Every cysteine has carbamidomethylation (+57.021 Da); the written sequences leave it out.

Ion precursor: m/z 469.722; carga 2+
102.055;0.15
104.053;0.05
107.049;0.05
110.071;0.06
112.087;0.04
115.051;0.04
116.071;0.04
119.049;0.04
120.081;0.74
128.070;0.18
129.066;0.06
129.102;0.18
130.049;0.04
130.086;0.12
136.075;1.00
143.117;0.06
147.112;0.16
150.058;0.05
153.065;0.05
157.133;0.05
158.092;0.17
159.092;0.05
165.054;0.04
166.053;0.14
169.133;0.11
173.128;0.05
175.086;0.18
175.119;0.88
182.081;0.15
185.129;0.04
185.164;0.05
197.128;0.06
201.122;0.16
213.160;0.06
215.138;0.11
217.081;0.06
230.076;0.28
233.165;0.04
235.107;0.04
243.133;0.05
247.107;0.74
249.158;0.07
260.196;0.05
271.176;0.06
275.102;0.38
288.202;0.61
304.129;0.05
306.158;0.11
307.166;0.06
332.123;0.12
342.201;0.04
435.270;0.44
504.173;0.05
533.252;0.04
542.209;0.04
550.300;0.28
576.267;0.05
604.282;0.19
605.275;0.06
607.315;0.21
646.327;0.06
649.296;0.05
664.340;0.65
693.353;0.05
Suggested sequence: (-17.03)-QYGGDFLR
Confidence in the match: confident, 99%
Molecular formula: C43H59N11O13; Bonds covered: 6 of 7; Observed mass: 937.429 Da; Order not shown by the fragments: Q1-Y2
Fragment assignments:
112.087 R-NH3 immonium
115.051 int GG
120.081 F immonium
136.075 Y immonium
158.092 y1-NH3
175.119 y1
230.076 int GGD
247.107 a2
271.176 y2-NH3
275.102 b2
288.202 y2
304.129 a3
332.123 b3
435.270 y3
504.173 b5
550.300 y4
607.315 y5
646.327 y6-H2O
664.340 y6

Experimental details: The sample under study is from Homo sapiens. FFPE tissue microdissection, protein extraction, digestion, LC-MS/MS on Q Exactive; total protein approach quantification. Experimental condition: material: colorectal tissue, microdissected cells (FFPE); clinical group: normal mucosa. Peptides were generated by digestion with trypsin. Frag. method: HCD.